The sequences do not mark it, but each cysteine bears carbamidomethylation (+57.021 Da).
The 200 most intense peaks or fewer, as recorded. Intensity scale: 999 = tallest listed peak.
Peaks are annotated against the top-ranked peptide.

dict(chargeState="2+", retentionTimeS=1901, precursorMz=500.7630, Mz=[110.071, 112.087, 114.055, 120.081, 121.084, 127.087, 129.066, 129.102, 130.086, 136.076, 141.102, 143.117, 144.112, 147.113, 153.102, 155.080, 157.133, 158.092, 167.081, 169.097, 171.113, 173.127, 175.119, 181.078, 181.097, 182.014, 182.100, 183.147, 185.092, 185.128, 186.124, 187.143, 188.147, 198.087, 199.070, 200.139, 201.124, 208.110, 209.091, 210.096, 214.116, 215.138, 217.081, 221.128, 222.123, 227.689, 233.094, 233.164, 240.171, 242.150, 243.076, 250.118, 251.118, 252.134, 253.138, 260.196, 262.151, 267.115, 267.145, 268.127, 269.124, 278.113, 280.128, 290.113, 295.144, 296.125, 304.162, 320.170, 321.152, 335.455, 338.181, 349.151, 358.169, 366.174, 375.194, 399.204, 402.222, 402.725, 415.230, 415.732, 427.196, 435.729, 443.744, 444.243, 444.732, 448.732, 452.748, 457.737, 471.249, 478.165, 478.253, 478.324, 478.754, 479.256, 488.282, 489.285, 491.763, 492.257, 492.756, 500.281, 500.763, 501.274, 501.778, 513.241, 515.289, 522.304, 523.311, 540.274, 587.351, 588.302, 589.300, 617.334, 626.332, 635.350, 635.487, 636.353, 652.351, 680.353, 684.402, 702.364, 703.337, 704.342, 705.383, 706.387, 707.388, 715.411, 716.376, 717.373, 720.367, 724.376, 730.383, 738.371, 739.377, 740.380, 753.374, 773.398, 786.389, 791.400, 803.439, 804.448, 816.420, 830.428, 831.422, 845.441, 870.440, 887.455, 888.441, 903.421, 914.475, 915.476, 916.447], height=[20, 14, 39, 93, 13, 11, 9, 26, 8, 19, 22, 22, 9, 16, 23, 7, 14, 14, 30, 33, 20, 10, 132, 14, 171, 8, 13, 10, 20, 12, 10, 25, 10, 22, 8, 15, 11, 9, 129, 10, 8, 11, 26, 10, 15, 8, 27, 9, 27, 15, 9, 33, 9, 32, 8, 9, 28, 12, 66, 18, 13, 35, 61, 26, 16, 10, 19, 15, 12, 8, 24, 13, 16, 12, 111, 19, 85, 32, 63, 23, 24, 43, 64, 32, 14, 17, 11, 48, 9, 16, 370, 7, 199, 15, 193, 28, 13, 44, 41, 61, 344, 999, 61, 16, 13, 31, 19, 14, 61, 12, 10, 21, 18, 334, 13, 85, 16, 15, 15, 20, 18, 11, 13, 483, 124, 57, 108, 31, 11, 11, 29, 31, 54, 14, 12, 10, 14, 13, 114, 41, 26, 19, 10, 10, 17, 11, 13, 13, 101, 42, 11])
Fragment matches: 175.119 = y1 | 304.162 = y2 | 375.194 = y3 | 488.282 = y4 | 635.350 = y5 | 706.387 = y6 | 803.439 = y7 | 402.222 = y7++ | 443.744 = y8++ | 198.087 = b2 | 295.144 = b3 | 366.174 = b4 | 513.241 = b5 | 626.332 = b6 | 158.092 = y1-NH3 | 358.169 = y3-NH3 | 471.249 = y4-NH3 | 617.334 = y5-H2O | 278.113 = b3-NH3 | 349.151 = b4-NH3 | 267.145 = a3 | 338.181 = a4 | 491.763 = precursor-H2O++ | 492.257 = precursor-NH3++ | 500.763 = precursor++ | 141.102 = internal PA-CO | 153.102 = internal T(-18.01)P-CO | 157.133 = internal LA-CO | 169.097 = internal PA | 181.097 = internal T(-18.01)P | 185.128 = internal LA | 252.134 = internal T(-18.01)PA | 399.204 = internal T(-18.01)PAF | 112.087 = imm(R-NH3) | 120.081 = imm(F) | 121.084 = imm(F) isotope | 182.100 = internal T(-18.01)P isotope | 253.138 = internal T(-18.01)PA isotope | 402.725 = y7++ isotope | 444.243 = y8++ isotope | 489.285 = y4 isotope | 492.756 = precursor-NH3++ isotope | 636.353 = y5 isotope | 707.388 = y6 isotope | 804.448 = y7 isotope
Candidates:
* NT(-18.01)PAFLAER (fairly confident, 85%)
Formula: C45H69N13O13; Intensity explained: 44%; Bonds covered: 8 of 8; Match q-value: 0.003; Protein: Annexin A3 (ANXA3, P12429); Position in protein: 249-257; Species: Homo sapiens; Neutral mass: 999.511 Da

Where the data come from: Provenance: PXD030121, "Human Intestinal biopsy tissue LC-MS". Derived from Homo sapiens. Conditions of this sample: material: colon biopsy tissue; clinical group: severe ulcerative colitis; treatment: none (no infliximab history). The proteins had been digested by trypsin. Setup: Orbitrap Exploris 480, HCD.